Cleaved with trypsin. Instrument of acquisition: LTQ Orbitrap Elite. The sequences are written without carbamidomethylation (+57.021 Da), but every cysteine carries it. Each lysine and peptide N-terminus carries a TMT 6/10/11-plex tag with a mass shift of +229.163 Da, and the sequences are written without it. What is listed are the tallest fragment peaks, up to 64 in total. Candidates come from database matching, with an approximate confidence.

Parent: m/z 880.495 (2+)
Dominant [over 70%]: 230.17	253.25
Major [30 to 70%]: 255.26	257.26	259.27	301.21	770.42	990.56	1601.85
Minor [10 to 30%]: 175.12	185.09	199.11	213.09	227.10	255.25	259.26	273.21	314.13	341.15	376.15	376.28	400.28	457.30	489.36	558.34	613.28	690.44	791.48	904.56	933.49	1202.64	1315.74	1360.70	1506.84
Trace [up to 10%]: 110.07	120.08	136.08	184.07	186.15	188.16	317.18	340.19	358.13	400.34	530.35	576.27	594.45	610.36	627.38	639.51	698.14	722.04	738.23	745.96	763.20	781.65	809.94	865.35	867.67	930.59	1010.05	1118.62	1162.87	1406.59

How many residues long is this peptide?
Its length is 14 residues.

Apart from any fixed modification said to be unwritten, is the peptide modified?
None.

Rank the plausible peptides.
AVGTPDYISPEILR, 0.99

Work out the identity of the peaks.
* 136.08 = immonium Y
* 175.12 = y1
* 230.17 = intact tag
* 273.21 = a1
* 301.21 = b1
* 314.13 = int. TPD
* 340.19 = int. PEI
* 376.15 = int. PDY
* 400.28 = b2
* 457.30 = b3
* 530.35 = a4
* 558.34 = b4
* 576.27 = int. PDYIS
* 610.36 = y5-NH3
* 627.38 = y5
* 770.42 = b6
* 933.49 = b7
* 990.56 = y8
* 1202.64 = y10
* 1360.70 = y12

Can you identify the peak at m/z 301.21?
The signal at m/z 301.21 corresponds to b1, namely the first residue (A), charge 1+.

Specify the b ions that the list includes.
b1, b2, b3, b4, b6 and b7.

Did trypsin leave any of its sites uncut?
Zero.

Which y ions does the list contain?
y1, y5, y8, y10 and y12.